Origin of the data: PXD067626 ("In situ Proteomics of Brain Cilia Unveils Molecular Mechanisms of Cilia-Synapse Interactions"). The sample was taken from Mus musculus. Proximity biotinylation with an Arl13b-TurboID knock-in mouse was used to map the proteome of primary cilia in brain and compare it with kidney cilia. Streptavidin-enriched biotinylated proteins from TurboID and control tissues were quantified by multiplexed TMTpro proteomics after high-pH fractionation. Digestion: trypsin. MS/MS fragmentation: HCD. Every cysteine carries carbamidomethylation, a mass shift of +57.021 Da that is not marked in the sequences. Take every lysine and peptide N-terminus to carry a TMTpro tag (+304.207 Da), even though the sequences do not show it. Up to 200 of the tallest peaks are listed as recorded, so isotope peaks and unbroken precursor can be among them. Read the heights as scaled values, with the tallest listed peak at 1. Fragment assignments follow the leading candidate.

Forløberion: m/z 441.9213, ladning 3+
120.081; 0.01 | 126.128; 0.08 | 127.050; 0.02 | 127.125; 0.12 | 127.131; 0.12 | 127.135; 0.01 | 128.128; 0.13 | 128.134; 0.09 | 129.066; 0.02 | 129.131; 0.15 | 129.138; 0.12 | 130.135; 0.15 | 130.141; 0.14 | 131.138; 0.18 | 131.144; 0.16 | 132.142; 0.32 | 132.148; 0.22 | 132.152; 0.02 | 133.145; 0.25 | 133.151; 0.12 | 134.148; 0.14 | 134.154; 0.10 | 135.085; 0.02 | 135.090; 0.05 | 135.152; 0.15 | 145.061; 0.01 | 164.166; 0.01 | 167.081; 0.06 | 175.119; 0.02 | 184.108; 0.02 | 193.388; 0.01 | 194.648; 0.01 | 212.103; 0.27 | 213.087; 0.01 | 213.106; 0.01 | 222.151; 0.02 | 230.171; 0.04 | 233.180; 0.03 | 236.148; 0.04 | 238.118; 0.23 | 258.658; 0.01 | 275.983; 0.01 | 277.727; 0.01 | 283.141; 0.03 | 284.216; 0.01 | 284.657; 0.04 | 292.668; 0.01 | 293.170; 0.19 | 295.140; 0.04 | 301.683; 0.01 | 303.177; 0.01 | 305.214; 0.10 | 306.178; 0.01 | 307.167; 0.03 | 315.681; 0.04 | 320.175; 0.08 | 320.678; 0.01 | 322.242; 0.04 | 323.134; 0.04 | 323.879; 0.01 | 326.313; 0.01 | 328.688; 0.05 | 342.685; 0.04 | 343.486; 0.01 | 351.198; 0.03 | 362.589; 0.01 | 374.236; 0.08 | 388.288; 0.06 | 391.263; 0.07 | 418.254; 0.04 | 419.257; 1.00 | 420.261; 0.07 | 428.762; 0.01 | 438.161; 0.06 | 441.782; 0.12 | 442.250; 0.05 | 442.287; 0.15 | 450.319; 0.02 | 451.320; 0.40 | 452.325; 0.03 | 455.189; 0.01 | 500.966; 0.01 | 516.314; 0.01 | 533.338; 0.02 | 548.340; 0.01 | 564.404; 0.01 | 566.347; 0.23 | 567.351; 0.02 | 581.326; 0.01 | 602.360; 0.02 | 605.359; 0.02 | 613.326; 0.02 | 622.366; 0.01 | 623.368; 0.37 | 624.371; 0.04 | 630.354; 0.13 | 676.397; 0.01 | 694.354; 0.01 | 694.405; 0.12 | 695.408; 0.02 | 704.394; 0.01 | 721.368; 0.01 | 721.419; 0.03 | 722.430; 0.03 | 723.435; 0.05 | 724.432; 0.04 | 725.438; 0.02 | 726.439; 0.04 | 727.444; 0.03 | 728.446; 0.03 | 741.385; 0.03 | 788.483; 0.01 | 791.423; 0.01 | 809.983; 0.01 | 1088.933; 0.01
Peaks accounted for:
- y1 +K, 451.32
- y2 +D, 566.35
- y3 +G, 623.37
- y4 +A, 694.41
- b1 +N, 419.26
- b2 +P, 516.31
- b3 +N, 630.35
- y2-H2O, 548.34
- y3-H2O, 605.36
- y4-H2O, 676.40
- y5-NH3, 791.42
- b3-NH3, 613.33
- b5-NH3, 741.39
- a1, 391.26
- a3, 602.36
- internal AG, 129.07
- internal PN-CO, 184.11
- internal PN, 212.10
- internal PNA, 283.14
- internal PNAGD, 455.19
- intact tag, 305.21
- reporter ion, 126.13
- reporter ion, 127.13
- reporter ion, 127.13
- reporter ion, 127.14
- reporter ion, 128.13
- reporter ion, 128.13
- reporter ion, 129.13
- reporter ion, 129.14
- reporter ion, 130.14
- reporter ion, 130.14
- reporter ion, 131.14
- reporter ion, 131.14
- reporter ion, 132.14
- reporter ion, 132.15
- reporter ion, 132.15
- reporter ion, 133.15
- reporter ion, 133.15
- reporter ion, 134.15
- reporter ion, 134.15
- reporter ion, 135.15
- internal PN isotope, 213.11
- b1 isotope, 420.26
- y1 isotope, 452.33
- y2 isotope, 567.35
- y3 isotope, 624.37
- y4 isotope, 695.41
Proposed peptide: NPNAGDK
Reliability: confident, 99%
Formula: C44[13C]14H96N12[15N]4O18
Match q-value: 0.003
Protein: DnaJ homolog subfamily A member 2 (Dnaja2, Q9QYJ0)